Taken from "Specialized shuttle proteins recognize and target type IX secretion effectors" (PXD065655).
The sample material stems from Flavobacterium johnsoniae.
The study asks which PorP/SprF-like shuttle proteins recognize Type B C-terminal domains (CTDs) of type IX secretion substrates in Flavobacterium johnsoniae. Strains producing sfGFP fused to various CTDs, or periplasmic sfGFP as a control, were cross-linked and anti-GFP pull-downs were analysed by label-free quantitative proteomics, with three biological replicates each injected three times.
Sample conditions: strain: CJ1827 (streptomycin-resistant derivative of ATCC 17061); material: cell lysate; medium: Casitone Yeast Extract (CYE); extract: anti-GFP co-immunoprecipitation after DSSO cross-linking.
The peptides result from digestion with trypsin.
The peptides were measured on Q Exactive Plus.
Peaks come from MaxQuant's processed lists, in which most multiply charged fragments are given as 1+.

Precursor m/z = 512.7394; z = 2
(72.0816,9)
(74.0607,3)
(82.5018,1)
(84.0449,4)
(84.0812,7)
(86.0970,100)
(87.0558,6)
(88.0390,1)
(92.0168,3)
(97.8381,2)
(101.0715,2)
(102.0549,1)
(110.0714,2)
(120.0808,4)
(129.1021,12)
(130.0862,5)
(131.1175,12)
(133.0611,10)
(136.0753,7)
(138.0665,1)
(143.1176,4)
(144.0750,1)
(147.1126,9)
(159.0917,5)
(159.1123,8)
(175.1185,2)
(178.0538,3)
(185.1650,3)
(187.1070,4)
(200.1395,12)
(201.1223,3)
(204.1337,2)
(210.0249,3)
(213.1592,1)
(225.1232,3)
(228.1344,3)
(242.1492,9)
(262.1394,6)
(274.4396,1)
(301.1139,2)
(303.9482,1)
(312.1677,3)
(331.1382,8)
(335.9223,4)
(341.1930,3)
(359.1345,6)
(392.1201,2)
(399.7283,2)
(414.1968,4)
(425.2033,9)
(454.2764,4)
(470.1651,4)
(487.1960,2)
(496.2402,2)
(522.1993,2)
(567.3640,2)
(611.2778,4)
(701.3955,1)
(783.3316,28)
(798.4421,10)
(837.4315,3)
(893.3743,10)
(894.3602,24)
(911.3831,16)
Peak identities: 147.1126 -> y1 +K, 262.1394 -> y2 +D, 425.2033 -> y3 +Y, 611.2778 -> y4 +W, 783.3316 -> y5 +D[+57.0215], 911.3831 -> y6 +Q, 242.1492 -> b2 +IQ, 414.1968 -> b3 +D[+57.0215], 129.1021 -> y1-H2O, 130.0862 -> y1-NH3, 893.3743 -> y6-H2O, 894.3602 -> y6-NH3, 225.1232 -> b2-NH3, 301.1139 -> internal QD[+57.0215], 331.1382 -> internal D[+57.0215]W-CO, 359.1345 -> internal D[+57.0215]W, 487.1960 -> internal QD[+57.0215]W, 522.1993 -> internal D[+57.0215]WY, 84.0449 -> imm Q-NH3, 84.0812 -> imm K-NH3, 86.0970 -> imm L/I, 88.0390 -> imm D, 101.0715 -> imm Q, 136.0753 -> imm Y, 159.0917 -> imm W
ID: IQD[+57.0215]WYDK
Chance of being right: 90%
PTMs: carbamidomethylation on D3; Formula: C47H65N11O15; Bonds covered: 6 of 6; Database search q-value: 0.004; Protein match: Keratin, type I cytoskeletal 9 (KRT9, P35527); Position in protein: 185-191; Precursor neutral mass: 1023.464 Da